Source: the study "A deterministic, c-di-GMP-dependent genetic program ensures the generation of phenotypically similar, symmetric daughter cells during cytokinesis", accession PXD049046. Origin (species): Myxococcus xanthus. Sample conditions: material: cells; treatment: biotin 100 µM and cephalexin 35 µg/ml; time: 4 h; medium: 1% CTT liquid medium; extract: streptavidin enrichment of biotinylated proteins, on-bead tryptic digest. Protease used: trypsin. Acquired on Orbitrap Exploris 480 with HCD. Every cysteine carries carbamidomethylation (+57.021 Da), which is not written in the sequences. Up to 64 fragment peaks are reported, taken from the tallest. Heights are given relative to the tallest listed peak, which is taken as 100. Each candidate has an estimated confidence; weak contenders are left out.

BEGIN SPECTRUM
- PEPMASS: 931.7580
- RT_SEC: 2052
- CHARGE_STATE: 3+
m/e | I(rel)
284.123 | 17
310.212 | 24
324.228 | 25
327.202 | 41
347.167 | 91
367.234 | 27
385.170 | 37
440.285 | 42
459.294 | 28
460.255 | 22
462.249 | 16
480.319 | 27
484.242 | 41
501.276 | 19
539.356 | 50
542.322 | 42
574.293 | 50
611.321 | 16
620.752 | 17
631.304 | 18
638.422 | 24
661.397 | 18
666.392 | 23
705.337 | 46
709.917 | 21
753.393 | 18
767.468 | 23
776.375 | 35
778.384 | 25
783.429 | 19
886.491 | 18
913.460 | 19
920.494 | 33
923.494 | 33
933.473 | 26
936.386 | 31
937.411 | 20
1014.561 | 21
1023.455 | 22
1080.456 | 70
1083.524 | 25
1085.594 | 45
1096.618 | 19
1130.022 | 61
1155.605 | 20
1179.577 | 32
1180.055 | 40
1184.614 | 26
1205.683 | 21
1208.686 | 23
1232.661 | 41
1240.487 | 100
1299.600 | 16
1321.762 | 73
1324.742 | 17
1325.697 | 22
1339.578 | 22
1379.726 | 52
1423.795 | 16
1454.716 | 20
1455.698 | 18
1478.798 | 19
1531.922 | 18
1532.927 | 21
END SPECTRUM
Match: VAPVIWDAACLEEVCGSCAMNIN[Deamidated]GR (95%)
Modifications: deamidation on N23
Bond coverage: 15 of 24
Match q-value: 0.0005
Source protein: succinate dehydrogenase (sdhB, A0A7Y4ID68)
Location: 62-86
Protein's organism: Myxococcus xanthus
Measured neutral mass: 2792.252 Da
Order not fixed by the main ion series: V1-V4, D7-A9, L11-E13, N23-R25
Annotation: 347.17 = y3, 460.26 = y4, 574.29 = y5, 705.34 = y6, 776.38 = y7, 936.39 = y8, 1023.46 = y9, 1080.46 = y10, 1240.49 = y11, 620.75 = y11++, 1339.58 = y12, 367.23 = b4, 480.32 = b5, 666.39 = b6, 923.49 = b9, 1083.52 = b10, 1454.72 = b13, 310.21 = int. PVI, 611.32 = int. PVIWD